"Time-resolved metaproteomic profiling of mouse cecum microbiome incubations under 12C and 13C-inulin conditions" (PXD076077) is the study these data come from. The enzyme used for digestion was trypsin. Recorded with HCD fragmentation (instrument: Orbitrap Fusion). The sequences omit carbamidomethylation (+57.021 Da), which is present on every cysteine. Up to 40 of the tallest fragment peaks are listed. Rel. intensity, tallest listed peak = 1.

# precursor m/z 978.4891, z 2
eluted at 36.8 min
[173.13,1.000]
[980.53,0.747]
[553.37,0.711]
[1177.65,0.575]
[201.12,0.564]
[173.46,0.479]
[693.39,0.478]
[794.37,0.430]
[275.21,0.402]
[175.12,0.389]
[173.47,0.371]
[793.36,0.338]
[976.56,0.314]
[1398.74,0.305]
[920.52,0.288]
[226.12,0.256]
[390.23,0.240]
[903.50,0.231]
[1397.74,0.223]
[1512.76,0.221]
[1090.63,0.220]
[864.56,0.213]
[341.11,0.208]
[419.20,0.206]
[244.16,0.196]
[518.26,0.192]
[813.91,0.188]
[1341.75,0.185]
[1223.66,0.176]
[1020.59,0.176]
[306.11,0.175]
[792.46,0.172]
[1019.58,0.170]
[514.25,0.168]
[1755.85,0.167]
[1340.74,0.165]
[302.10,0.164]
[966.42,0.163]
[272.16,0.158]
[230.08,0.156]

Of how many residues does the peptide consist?
It contains 18 residues.

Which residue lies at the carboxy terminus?
K, lysine.

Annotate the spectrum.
[(275.21, "y2"), (390.23, "y3"), (693.39, "y6"), (792.46, "y7"), (920.52, "y8"), (1019.58, "y9"), (1090.63, "y10"), (1177.65, "y11"), (1397.74, "y13"), (1512.76, "y14"), (813.91, "y15++"), (1755.85, "y16"), (201.12, "b2"), (903.50, "y8-NH3"), (173.13, "a2"), (230.08, "internal ND"), (1020.59, "y9 M+1"), (1398.74, "y13 M+1")]

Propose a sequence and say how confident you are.
TVENDGYSAVQVGFVDKK
Probability correct: 99%

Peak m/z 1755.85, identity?
The signal at m/z 1755.85 corresponds to y16, namely the last 16 residues (ENDGYSAVQVGFVDKK), charge 1+.

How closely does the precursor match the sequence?
The computed m/z is 978.4891; the error is therefore 0.0 ppm.